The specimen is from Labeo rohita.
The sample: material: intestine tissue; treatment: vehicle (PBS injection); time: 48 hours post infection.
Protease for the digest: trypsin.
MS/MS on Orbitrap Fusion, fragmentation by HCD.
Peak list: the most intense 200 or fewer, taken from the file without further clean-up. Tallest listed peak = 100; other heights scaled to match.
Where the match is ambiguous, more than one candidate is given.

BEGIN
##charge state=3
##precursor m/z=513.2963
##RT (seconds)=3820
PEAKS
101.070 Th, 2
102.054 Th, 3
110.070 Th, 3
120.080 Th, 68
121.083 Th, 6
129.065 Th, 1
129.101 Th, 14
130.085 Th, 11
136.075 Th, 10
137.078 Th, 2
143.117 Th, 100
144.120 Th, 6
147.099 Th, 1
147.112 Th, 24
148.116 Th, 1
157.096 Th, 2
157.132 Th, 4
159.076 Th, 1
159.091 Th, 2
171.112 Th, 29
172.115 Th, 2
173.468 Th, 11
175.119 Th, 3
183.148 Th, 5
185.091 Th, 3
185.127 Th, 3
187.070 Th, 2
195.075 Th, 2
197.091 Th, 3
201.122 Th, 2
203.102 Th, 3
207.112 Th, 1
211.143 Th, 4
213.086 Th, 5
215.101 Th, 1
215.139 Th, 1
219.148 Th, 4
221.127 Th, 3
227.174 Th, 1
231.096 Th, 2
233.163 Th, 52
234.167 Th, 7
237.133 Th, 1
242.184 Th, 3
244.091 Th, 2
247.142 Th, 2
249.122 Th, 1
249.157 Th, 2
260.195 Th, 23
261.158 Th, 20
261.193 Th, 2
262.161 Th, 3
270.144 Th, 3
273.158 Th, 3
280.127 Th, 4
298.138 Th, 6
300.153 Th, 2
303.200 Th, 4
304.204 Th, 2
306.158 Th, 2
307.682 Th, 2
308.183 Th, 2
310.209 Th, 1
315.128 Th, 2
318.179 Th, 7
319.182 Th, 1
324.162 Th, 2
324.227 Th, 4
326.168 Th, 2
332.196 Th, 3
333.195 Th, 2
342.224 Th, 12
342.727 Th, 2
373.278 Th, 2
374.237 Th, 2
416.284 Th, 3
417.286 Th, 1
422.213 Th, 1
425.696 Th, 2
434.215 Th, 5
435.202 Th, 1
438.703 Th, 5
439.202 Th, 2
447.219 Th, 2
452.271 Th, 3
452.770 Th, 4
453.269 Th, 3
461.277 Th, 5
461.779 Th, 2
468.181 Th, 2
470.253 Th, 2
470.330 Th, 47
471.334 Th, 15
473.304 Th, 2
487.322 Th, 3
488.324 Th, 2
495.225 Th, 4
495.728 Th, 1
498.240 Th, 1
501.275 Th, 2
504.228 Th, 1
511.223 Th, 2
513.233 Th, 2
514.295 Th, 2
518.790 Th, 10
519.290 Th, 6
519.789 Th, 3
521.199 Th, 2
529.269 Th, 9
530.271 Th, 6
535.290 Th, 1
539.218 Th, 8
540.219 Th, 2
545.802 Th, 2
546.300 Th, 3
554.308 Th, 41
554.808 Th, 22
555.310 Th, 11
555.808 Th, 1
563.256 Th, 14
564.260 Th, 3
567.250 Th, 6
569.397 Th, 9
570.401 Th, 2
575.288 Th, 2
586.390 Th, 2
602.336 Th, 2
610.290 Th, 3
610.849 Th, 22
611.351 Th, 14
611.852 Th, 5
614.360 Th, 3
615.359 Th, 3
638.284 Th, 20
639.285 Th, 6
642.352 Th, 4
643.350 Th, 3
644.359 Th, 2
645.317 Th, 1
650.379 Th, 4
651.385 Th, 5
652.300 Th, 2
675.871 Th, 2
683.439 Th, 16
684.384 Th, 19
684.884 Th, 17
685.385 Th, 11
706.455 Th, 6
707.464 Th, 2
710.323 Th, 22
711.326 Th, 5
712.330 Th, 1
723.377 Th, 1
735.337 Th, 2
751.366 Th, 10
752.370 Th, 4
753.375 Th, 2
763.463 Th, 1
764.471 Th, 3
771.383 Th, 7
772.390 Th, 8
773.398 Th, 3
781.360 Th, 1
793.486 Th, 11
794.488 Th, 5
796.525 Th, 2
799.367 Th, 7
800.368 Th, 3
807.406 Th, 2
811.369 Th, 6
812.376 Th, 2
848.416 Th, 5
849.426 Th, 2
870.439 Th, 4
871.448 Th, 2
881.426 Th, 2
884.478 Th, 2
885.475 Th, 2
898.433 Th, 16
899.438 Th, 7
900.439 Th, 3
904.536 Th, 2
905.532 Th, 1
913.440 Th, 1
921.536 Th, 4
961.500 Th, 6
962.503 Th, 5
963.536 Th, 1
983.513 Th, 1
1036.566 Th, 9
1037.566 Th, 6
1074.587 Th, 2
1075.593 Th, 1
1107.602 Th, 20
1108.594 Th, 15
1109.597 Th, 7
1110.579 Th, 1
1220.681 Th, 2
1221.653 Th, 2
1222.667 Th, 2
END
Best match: AVFLADQSHVPILK (0.99)
Modifications: none; Elemental formula: C72H116N18O19; Calculated mass: 1536.8664 Da; Precursor mass error: +0.4 ppm; Matched intensity: 61%
Identified fragments:
- 101.070: immonium Q
- 110.070: immonium H
- 120.080: immonium F
- 121.083: immonium F isotope
- 129.101: y1-H2O
- 130.085: y1-NH3
- 143.117: a2
- 144.120: a2 isotope
- 147.112: y1
- 148.116: y1 isotope
- 157.132: int LA-CO
- 159.076: int AD-CO
- 171.112: b2
- 172.115: b2 isotope
- 183.148: int PI-CO
- 185.127: int LA
- 187.070: int AD
- 211.143: int PI
- 219.148: int VF-CO
- 227.174: int IL
- 233.163: int FL-CO
- 234.167: int FL-CO isotope
- 237.133: int HV
- 242.184: y2-H2O
- 244.091: int DQ
- 247.142: int VF
- 260.195: y2
- 261.158: int FL
- 262.161: int FL isotope
- 300.153: int LAD
- 310.209: int VPI
- 315.128: int ADQ
- 318.179: b3
- 319.182: b3 isotope
- 324.162: int SHV
- 324.227: int PIL
- 332.196: int FLA
- 333.195: int FLA isotope
- 373.278: y3
- 447.219: int FLAD
- 452.271: y8-H2O++
- 461.277: y8++
- 461.779: y8++ isotope
- 468.181: int DQSH
- 470.330: y4
- 471.334: y4 isotope
- 518.790: y9++
- 519.290: y9++ isotope
- 519.789: y9++ 2nd isotope
- 554.308: y10++
- 554.808: y10++ isotope
- 555.310: y10++ 2nd isotope
- 555.808: y10++ 3rd isotope
- 569.397: y5
- 570.401: y5 isotope
- 602.336: y11-NH3++
- 610.849: y11++
- 611.351: y11++ isotope
- 611.852: y11++ 2nd isotope
- 675.871: y12-NH3++
- 684.384: y12++
- 684.884: y12++ isotope
- 685.385: y12++ 2nd isotope
- 706.455: y6
- 707.464: y6 isotope
- 793.486: y7
- 794.488: y7 isotope
- 1036.566: y9
- 1037.566: y9 isotope
- 1107.602: y10
- 1220.681: y11
Probably mixed in: LRDSGIELYAIGVK, 3+, precursor 511.96. Ions: y3 303.200, y4 416.284, y5 487.322, b5 529.269, b6 642.352, y6 650.379, y7 763.463, b8 884.478